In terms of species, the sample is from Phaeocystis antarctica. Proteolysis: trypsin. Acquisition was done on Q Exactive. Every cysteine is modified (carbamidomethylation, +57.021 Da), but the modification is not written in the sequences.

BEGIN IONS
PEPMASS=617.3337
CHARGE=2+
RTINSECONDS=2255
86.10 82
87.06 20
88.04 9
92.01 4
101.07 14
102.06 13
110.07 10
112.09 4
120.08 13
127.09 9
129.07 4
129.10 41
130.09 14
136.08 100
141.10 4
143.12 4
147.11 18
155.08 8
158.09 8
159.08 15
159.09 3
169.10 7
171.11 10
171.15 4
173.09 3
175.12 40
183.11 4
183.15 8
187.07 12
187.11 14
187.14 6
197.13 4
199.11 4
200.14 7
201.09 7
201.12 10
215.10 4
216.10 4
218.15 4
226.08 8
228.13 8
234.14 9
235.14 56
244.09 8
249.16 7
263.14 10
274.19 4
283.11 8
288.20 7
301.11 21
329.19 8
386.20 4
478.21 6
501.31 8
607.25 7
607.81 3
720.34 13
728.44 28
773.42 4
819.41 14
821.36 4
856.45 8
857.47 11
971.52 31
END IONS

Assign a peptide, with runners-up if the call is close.
YVNEGGIQVVR
Confidence in the match: high, 99%

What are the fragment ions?
86.10 (imm L/I) | 87.06 (imm N) | 101.07 (imm Q) | 102.06 (imm E) | 112.09 (imm R-17) | 136.08 (imm Y) | 143.12 (int GI-28) | 158.09 (y_1-17) | 159.08 (int EG-28) | 171.11 (int GI) | 175.12 (y_1) | 187.07 (int EG) | 200.14 (int QV-28) | 216.10 (int NE-28) | 226.08 (int NE-18) | 228.13 (int QV) | 235.14 (a_2) | 244.09 (int NE) | 263.14 (b_2) | 274.19 (y_2) | 301.11 (int NEG) | 501.31 (y_4) | 728.44 (y_7) | 971.52 (y_9)

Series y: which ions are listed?
y1, y2, y4, y7 and y9.

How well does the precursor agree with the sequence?
m/z calculated: 617.3329. Resulting error: +1.2 ppm.